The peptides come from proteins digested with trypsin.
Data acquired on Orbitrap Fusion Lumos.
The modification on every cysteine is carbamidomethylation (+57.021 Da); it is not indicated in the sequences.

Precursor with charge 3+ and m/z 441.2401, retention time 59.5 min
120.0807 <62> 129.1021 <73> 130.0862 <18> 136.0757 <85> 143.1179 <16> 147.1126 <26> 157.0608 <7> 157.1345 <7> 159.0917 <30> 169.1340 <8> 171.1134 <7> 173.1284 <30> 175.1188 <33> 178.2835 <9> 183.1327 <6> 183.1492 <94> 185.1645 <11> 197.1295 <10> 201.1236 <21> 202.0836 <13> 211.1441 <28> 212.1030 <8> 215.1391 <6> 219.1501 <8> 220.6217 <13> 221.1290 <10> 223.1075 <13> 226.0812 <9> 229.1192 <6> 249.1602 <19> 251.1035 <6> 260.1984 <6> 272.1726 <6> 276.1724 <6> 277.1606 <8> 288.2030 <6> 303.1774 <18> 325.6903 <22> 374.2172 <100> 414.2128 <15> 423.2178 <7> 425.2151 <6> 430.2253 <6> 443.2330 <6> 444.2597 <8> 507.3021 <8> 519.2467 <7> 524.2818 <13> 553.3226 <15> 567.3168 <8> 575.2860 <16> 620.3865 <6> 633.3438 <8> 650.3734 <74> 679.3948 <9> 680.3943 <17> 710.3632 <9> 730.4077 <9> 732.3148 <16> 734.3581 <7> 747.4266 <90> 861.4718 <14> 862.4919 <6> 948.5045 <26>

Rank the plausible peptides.
PLYSNPPIHGAR
Reliability: confident, 99%
Other possibilities: nothing close

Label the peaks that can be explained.
136.0757 immonium Y
175.1188 y(1)+
183.1492 a(2)+
202.0836 int. SN
211.1441 b(2)+
212.1030 int. NP
220.6217 y(4)++
223.1075 int. YS-CO
251.1035 int. YS
277.1606 y(5)++
303.1774 y(3)+
325.6903 y(6)++
374.2172 y(7)++
443.2330 b(4)-H2O+
553.3226 y(5)+
575.2860 b(5)+
633.3438 y(6)-NH3+
650.3734 y(6)+
747.4266 y(7)+
861.4718 y(8)+
948.5045 y(9)+

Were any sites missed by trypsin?
No, none.